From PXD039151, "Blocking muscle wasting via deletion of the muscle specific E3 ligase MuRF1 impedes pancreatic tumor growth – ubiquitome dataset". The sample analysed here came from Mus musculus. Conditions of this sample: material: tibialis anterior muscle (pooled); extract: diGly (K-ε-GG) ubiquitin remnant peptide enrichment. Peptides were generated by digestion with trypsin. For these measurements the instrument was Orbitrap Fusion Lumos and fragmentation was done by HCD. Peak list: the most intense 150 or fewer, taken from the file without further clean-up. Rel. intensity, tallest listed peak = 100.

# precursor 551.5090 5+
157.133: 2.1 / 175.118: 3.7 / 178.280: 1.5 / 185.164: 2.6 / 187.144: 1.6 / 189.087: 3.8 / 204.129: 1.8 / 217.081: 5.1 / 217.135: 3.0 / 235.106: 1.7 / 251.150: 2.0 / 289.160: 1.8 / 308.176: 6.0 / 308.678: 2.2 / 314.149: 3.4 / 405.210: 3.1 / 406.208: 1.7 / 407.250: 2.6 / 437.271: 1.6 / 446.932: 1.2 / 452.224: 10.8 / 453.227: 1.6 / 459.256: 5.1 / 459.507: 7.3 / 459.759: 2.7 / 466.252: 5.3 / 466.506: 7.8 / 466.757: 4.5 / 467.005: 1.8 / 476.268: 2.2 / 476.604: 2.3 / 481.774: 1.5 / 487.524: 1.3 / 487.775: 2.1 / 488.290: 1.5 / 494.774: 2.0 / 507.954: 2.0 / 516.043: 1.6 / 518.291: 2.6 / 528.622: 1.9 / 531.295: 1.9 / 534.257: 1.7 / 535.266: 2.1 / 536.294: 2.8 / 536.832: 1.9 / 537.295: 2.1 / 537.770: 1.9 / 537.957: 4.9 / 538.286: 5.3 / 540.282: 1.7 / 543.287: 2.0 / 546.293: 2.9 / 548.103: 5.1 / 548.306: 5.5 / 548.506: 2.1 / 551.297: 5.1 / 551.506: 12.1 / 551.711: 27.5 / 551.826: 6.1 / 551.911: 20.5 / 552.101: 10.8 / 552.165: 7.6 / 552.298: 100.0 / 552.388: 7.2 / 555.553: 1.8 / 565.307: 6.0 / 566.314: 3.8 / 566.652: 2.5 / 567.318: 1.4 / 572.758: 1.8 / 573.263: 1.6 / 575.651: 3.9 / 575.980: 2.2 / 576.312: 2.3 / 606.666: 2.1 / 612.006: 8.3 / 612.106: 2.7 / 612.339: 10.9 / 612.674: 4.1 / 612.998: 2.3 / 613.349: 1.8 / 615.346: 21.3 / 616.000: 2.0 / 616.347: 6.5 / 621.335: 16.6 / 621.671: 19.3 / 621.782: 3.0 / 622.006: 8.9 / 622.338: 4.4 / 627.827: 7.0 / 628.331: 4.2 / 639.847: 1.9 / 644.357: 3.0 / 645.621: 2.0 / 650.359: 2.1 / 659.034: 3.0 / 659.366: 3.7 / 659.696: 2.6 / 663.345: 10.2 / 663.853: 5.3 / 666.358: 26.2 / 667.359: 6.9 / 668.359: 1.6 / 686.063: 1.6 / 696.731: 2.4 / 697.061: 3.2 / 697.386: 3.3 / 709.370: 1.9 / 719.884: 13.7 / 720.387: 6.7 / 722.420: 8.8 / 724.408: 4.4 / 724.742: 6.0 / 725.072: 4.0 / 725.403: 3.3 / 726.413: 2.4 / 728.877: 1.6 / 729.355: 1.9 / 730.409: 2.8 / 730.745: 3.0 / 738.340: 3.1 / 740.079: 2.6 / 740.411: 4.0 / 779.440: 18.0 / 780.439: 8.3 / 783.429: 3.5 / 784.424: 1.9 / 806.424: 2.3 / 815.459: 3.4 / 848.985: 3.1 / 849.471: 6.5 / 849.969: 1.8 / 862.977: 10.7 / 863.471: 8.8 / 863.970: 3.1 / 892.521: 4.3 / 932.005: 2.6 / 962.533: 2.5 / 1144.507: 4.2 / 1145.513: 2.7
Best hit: RIHEYKRQLLNC(+57.02)LHIITLYNR, confident, 99%
PTMs: carbamidomethylation on C12
Calculated monoisotopic mass: 2752.5071 Da
Precursor error: +0.5 ppm
Explained intensity: 39%
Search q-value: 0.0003
Stretches of unproven order: R1-H3, Y5-Q8, L9-C12
Peak identities:
- y1 +R, 175.118
- y2 +N, 289.160
- y3 +Y, 452.224
- y4 +L, 565.307
- y5 +T, 666.358
- y6 +I, 779.440
- y7 +I, 892.521
- y13+++, 548.306
- y17+++, 740.079
- b3 +RIH, 407.250
- b3++, 204.129
- b4 +E, 536.294
- b12++, 806.424
- b12+++, 537.957
- b13++ +L, 862.977
- b13+++, 575.651
- b14+++ +H, 621.335
- b15+++ +I, 659.034
- b16+++ +I, 696.731
- b17+++ +T, 730.409
- b4-H2O, 518.291
- p-NH3^5, 548.103
- p^5, 551.506
- y3 M+1, 453.227
- p^5 M+1, 551.711
- p^5 M+2, 551.911
- y4 M+1, 566.314
- y4 M+2, 567.318
- b13+++ M+1, 575.980
- b13+++ M+2, 576.312
- b14+++ M+1, 621.671
- b14+++ M+2, 622.006
- b14+++ M+3, 622.338
- b15+++ M+1, 659.366
- b15+++ M+2, 659.696
- y5 M+1, 667.359
- y5 M+2, 668.359
- b16+++ M+1, 697.061
- b17+++ M+1, 730.745
- y17+++ M+1, 740.411
- y6 M+1, 780.439
- b13++ M+1, 863.471
- b13++ M+2, 863.970